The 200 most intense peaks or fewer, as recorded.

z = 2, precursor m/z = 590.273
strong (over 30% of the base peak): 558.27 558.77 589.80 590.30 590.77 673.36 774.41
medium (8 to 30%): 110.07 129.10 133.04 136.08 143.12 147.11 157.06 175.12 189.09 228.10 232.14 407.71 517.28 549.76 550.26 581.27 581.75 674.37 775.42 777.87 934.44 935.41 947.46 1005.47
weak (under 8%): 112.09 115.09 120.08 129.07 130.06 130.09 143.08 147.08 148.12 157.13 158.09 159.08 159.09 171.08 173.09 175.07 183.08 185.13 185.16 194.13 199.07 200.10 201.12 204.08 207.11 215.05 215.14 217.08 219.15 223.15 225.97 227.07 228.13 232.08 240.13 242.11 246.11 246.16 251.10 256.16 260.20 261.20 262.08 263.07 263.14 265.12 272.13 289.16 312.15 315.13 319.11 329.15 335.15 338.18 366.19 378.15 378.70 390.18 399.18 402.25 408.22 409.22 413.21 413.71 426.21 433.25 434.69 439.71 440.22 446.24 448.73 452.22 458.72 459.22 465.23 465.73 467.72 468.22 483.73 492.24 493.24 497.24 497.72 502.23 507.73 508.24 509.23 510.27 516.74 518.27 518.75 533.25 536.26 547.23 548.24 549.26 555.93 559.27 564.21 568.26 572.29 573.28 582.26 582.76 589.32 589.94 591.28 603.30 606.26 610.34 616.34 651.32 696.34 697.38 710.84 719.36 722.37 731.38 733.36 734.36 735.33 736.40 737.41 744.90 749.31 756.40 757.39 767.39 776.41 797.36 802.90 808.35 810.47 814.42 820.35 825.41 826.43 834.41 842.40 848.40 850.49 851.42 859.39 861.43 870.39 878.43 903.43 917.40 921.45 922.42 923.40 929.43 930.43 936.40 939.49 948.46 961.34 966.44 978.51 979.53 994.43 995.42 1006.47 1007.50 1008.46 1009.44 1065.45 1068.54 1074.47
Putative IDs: {"SSAC[+57.0215]TGVDLNR": "99%"}
Formula: C45H78N16O19S; Calculated monoisotopic mass: 1178.5350 Da
What each peak is:
mz,ion
175.12,y1
289.16,y2
402.25,y3
517.28,y4
616.34,y5
673.36,y6
774.41,y7
934.44,y8
467.72,y8++
1005.47,y9
175.07,b2
246.11,b3
564.21,b6
158.09,y1-NH3
272.13,y2-NH3
756.40,y7-H2O
378.70,y7-H2O++
458.72,y8-H2O++
157.06,b2-H2O
228.10,b3-H2O
147.08,a2
581.27,precursor-H2O++
319.11,int. SAC[+57.0215]
112.09,imm(R-NH3)
133.04,imm(C(cam))
459.22,y8-H2O++ iso1
674.37,y6 iso1
757.39,y7-H2O iso1
775.42,y7 iso1
1006.47,y9 iso1

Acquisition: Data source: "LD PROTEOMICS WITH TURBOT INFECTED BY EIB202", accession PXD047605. The sample analysed here came from Scophthalmus maximus. The peptides result from digestion with trypsin. Precursors were fragmented using HCD; instrument: Q Exactive HF.